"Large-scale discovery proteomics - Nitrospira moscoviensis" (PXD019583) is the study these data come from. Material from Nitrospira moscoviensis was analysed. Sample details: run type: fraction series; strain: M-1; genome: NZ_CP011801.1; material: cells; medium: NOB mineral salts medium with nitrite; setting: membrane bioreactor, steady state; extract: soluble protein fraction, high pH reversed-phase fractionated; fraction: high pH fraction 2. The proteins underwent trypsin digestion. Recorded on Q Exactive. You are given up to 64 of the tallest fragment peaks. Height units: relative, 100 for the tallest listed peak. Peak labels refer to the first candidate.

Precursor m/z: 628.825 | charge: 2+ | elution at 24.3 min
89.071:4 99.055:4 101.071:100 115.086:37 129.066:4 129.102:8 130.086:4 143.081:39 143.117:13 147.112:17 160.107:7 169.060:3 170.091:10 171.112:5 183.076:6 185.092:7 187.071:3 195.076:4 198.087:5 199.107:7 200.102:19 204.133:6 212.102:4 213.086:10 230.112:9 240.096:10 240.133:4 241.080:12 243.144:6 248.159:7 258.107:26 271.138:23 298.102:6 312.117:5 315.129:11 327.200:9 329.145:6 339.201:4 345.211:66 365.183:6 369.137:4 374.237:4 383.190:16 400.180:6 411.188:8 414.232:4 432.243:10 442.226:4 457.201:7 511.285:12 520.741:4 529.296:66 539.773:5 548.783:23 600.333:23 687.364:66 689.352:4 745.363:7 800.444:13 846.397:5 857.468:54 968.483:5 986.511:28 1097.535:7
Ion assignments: 101.071 is imm(Q), 115.086 is a2, 129.102 is y1-18, 130.086 is y1-17, 143.081 is b2, 143.117 is internal GI-28, 147.112 is y1, 169.060 is internal EG-18, 171.112 is internal GI, 185.092 is internal PS, 187.071 is internal EG, 199.107 is internal PT, 200.102 is internal AQ, 230.112 is internal QE-28, 240.096 is internal QE-18, 243.144 is a3, 248.159 is y2, 258.107 is internal QE, 271.138 is b3, 315.129 is internal QEG, 327.200 is y3-18, 329.145 is internal AQE, 345.211 is y3, 383.190 is internal PSPT, 400.180 is b4, 414.232 is y4-18, 432.243 is y4, 457.201 is b5, 511.285 is y5-18, 529.296 is y5, 548.783 is y11-18^2, 600.333 is y6, 687.364 is y7, 800.444 is y8, 857.468 is y9, 986.511 is y10, 1097.535 is y11-17
Call: AAQEGISAPSPTK
Certainty: very high
Theoretical neutral mass: 1255.6408 Da; Share of listed intensity explained: 84%; Bond coverage: 11 of 12; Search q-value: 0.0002; Protein match: Uncharacterized protein (NITMOv2_0580, A0A0K2G7S0); Position in protein: 75-87; Neutral mass: 1255.635 Da